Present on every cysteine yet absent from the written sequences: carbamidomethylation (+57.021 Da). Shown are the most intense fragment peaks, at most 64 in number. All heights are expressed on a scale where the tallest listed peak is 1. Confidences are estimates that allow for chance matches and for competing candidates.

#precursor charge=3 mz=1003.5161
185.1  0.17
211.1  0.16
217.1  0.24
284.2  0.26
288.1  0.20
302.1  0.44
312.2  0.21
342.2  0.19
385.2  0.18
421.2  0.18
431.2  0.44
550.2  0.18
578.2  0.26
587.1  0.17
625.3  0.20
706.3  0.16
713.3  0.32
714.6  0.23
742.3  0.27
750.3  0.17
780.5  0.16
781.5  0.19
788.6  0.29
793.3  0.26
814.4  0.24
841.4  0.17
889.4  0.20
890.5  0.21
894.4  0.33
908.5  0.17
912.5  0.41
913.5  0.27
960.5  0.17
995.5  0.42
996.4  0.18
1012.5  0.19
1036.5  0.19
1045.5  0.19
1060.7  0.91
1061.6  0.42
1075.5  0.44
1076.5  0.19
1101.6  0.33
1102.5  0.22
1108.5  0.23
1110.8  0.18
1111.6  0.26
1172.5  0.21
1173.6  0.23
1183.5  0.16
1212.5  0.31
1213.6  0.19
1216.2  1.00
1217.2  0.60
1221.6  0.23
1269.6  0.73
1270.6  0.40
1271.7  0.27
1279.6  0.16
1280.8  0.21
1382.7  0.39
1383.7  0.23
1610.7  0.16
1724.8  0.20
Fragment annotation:
185.1 → y1
217.1 → a2
284.2 → b3-H2O
302.1 → b3
421.2 → a4 or y7²⁺
431.2 → b4-H2O
578.2 → b5
742.3 → y6
814.4 → b14²⁺
841.4 → y7
889.4 → b8
912.5 → y8
913.5 → y8 13C
1012.5 → y17²⁺
1060.7 → y18²⁺
1075.5 → y9
1076.5 → y9 13C
1172.5 → b10
1212.5 → y10
1213.6 → y10 13C
1216.2 → y21²⁺
1269.6 → y11
1270.6 → y11 13C
1280.8 → y22²⁺
1382.7 → y12
1383.7 → y12 13C
1610.7 → y14
Interpretation: FPGFEPLTPWILDLLGHYAVMNNPTR(+10.01)
Probability correct: 99%
Lower-ranked matches: none found
Modifications: a heavy SILAC label on R26
Chemical formula: C136[13C]6H208N30[15N]4O36S
Theoretical neutral mass: 3007.5294 Da
Precursor mass error: -1.0 ppm
Intensity explained: 51%
Protein: Interleukin enhancer-binding factor 2 (ILF2, Q12905)
Position in protein: 234-259
Taxon: Homo sapiens
Order not fixed by the main ion series: F1-G3, P6-T8, D13-L14, M21-T25

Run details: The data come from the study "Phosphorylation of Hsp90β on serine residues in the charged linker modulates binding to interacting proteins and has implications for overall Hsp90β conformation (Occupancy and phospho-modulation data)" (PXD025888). This sample is of Homo sapiens origin. Instrument of acquisition: Orbitrap Fusion. The fragment scans are low resolution (about ±0.5 m/z).